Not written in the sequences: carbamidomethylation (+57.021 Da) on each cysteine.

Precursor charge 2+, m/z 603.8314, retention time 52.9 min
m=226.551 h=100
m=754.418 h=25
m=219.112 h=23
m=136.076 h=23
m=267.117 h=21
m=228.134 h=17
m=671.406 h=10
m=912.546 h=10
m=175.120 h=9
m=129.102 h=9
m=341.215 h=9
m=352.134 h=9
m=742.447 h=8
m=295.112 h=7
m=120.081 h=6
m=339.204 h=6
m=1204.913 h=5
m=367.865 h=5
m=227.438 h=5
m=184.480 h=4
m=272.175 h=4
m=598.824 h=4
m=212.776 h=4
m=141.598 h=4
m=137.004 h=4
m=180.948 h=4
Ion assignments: 129.102 is y1-H2O, 136.076 is imm(Y), 267.117 is a2, 295.112 is b2, 339.204 is int GIAP, 352.134 is b3, 671.406 is y7, 742.447 is y8, 912.546 is y10
Peptide: YMGIAPVAAVSK, probability 90%
PTMs: none | Calculated monoisotopic mass: 1205.6478 Da | Mass error: +0.3 ppm | Intensity explained: 31% | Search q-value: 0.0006 | Protein match: 3-ketoacyl-CoA thiolase (FOMPIDRAFT_1028059, S8EJ84) | Residues: 288-299 | Measured neutral mass: 1205.648 Da

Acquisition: This sample is of Fomitopsis pinicola origin. Enzyme: trypsin. Spectra from Orbitrap Exploris 480.